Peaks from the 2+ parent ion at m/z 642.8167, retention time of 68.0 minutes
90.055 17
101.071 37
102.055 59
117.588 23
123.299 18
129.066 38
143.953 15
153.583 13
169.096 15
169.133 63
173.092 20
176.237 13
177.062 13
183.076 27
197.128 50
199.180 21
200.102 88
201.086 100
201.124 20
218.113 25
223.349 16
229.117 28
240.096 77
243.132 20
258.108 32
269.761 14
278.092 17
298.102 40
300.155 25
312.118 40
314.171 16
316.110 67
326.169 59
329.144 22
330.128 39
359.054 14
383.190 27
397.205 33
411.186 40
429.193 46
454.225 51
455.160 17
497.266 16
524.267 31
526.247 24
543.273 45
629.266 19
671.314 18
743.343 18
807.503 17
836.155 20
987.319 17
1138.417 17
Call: EADLLEAPVEQA
How sure: confident
Competing matches: nothing close
PTMs: none | Elemental formula: C55H89N13O22 | Monoisotopic mass: 1283.6245 Da | Backbone bonds with an ion: 8 of 11 | Protein match: Segregation and condensation protein B (scpB, A0A0K2G9Y9) | Species: Nitrospira moscoviensis | Precursor neutral mass: 1283.619 Da
Identified fragments: b2 201.086; y2-H2O 200.102; b3 316.110; a1 102.055; int. PVE 326.169; int. PVEQ 454.225; b4 429.193; y5 543.273; b4-H2O 411.186; b3-H2O 298.102; y3-NH3 330.128; imm. Q 101.071; int. EAPV 397.205; b5-H2O 524.267; b2-H2O 183.076; y2 218.113; int. ADL 300.155; y5-NH3 526.247; y3-H2O 329.144; a2 173.092; b6 671.314; y7 743.343; y1 90.055

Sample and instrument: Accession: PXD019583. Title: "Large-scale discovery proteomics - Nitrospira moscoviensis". Material from Nitrospira moscoviensis was analysed. Experimental condition: run type: fraction series; strain: M-1; genome: NZ_CP011801.1; material: cells; medium: NOB mineral salts medium with nitrite; setting: membrane bioreactor, steady state; extract: soluble protein fraction, high pH reversed-phase fractionated; fraction: high pH fraction 1. For digestion, trypsin was used. The data come from Q Exactive.